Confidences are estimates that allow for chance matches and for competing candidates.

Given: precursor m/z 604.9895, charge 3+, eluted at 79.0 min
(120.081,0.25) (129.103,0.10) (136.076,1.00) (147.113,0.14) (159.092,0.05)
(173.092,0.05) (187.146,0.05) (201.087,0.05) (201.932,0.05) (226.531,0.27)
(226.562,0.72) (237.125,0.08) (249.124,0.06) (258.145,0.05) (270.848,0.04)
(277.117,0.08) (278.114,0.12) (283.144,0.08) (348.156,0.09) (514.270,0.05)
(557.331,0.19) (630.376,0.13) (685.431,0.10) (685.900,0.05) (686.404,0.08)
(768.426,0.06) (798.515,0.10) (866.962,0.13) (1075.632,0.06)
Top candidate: GGYFEALNYLKPIAEK
Reliability: probable
PTMs: none; Error: +0.5 ppm; Intensity explained: 64%; Cleavages seen: 7 of 15; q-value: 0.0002; From protein: NADP-dependent oxidoreductase domain-containing protein (FOMPIDRAFT_1044483, S8FY28); Order not shown by the fragments: G1-Y3, F4-E5, A6-L7, N8-Y9, P12-E15
Labelled peaks:
imm F: 120.081
y1-H2O: 129.103
imm Y: 136.076
y1: 147.113
int EA-CO: 173.092
int EA: 201.087
int FE-CO: 249.124
y2-H2O: 258.145
int FE: 277.117
b3: 278.114
int FEA: 348.156
y5: 557.331
y11²⁺: 630.376
y6: 685.431
y12-H2O²⁺: 685.900
y12-H2O²⁺ iso1: 686.404
y13²⁺: 768.426
y7: 798.515
y9: 1075.632

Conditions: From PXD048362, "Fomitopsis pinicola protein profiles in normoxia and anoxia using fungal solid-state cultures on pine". Sample: Fomitopsis pinicola. For digestion, trypsin was used. Instrument of acquisition: Orbitrap Exploris 480.